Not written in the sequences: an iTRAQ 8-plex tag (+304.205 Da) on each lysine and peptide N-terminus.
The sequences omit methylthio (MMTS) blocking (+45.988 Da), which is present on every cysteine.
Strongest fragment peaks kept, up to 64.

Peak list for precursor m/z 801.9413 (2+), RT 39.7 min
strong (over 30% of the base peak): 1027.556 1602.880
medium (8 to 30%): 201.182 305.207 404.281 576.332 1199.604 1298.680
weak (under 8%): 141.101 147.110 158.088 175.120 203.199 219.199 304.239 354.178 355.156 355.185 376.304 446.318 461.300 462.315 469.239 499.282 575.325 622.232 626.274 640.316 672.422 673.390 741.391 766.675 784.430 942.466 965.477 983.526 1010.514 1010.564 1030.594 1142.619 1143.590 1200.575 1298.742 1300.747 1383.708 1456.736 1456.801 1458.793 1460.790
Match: VGDPQELNGITR 0.90
Molecular formula: C61[13C]7H115N20[15N]O23 | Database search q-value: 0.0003 | Protein match: Fatty acid synthase (FASN, P49327) | Residues: 299-310 | Measured neutral mass: 1601.868 Da | Stretches of unproven order: Q5-T11
Explained peaks:
175.120: y1
404.281: b1
461.300: b2
576.332: b3
673.390: b4
784.430: y7-H2O
1010.514: y9-NH3
1027.556: y9
1199.604: y11
1602.880: parent

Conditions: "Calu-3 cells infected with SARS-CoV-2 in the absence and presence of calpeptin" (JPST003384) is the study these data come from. Taxonomy: Homo sapiens. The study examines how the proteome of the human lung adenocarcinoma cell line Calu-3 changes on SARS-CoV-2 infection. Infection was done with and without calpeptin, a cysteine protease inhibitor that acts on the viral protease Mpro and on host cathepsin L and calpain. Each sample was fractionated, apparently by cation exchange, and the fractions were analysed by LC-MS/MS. Sample details: strain: Calu-3; material: cells. Cleavage enzyme: trypsin. Instrument | TripleTOF 5600.